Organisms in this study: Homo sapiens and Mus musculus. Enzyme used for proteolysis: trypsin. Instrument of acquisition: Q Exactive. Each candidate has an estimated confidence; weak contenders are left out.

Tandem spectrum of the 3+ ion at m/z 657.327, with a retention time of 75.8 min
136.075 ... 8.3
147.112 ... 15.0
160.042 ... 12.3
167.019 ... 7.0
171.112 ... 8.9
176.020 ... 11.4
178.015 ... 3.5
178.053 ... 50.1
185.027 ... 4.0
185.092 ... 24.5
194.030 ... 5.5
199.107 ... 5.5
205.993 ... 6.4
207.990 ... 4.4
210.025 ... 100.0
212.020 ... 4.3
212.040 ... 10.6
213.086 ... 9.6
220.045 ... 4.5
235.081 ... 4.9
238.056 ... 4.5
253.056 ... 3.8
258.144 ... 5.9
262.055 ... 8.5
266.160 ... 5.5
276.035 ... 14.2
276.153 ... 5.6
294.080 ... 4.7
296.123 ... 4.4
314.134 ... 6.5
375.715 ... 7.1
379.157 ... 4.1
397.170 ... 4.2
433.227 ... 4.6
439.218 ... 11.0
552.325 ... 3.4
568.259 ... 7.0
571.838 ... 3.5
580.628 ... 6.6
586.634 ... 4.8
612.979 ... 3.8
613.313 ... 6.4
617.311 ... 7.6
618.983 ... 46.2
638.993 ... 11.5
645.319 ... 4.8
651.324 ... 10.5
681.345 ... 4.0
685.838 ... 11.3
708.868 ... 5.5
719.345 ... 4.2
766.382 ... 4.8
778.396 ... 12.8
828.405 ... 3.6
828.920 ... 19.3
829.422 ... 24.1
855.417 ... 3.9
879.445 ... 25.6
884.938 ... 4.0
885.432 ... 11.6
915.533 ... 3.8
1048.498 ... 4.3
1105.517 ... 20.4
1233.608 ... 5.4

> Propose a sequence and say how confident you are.
DPTTGKHKGYGFIEYEK
Match confidence: firm

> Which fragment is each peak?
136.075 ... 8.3 [Y immonium]
147.112 ... 15.0 [y1]
160.042 ... 12.3 [none]
167.019 ... 7.0 [none]
171.112 ... 8.9 [none]
176.020 ... 11.4 [none]
178.015 ... 3.5 [none]
178.053 ... 50.1 [none]
185.027 ... 4.0 [none]
185.092 ... 24.5 [a2]
194.030 ... 5.5 [none]
199.107 ... 5.5 [none]
205.993 ... 6.4 [none]
207.990 ... 4.4 [none]
210.025 ... 100.0 [none]
212.020 ... 4.3 [none]
212.040 ... 10.6 [none]
213.086 ... 9.6 [b2]
220.045 ... 4.5 [none]
235.081 ... 4.9 [none]
238.056 ... 4.5 [none]
253.056 ... 3.8 [none]
258.144 ... 5.9 [y2-H2O]
262.055 ... 8.5 [none]
266.160 ... 5.5 [none]
276.035 ... 14.2 [none]
276.153 ... 5.6 [y2]
294.080 ... 4.7 [none]
296.123 ... 4.4 [b3-H2O]
314.134 ... 6.5 [b3]
375.715 ... 7.1 [none]
379.157 ... 4.1 [none]
397.170 ... 4.2 [b4-H2O]
433.227 ... 4.6 [b8 2+]
439.218 ... 11.0 [y3]
552.325 ... 3.4 [none]
568.259 ... 7.0 [y4]
571.838 ... 3.5 [none]
580.628 ... 6.6 [none]
586.634 ... 4.8 [y15 3+]
612.979 ... 3.8 [none]
613.313 ... 6.4 [none]
617.311 ... 7.6 [y10 2+]
618.983 ... 46.2 [y16 3+]
638.993 ... 11.5 [none]
645.319 ... 4.8 [b12 2+]
651.324 ... 10.5 [p-H2O 3+]
681.345 ... 4.0 [y5]
685.838 ... 11.3 [y11 2+]
708.868 ... 5.5 [none]
719.345 ... 4.2 [b7-H2O]
766.382 ... 4.8 [b14 2+]
778.396 ... 12.8 [y13 2+]
828.405 ... 3.6 [y6]
828.920 ... 19.3 [y14 2+]
829.422 ... 24.1 [y14 2+ isotope]
855.417 ... 3.9 [none]
879.445 ... 25.6 [y15 2+]
884.938 ... 4.0 [none]
885.432 ... 11.6 [y7]
915.533 ... 3.8 [none]
1048.498 ... 4.3 [y8]
1105.517 ... 20.4 [y9]
1233.608 ... 5.4 [y10]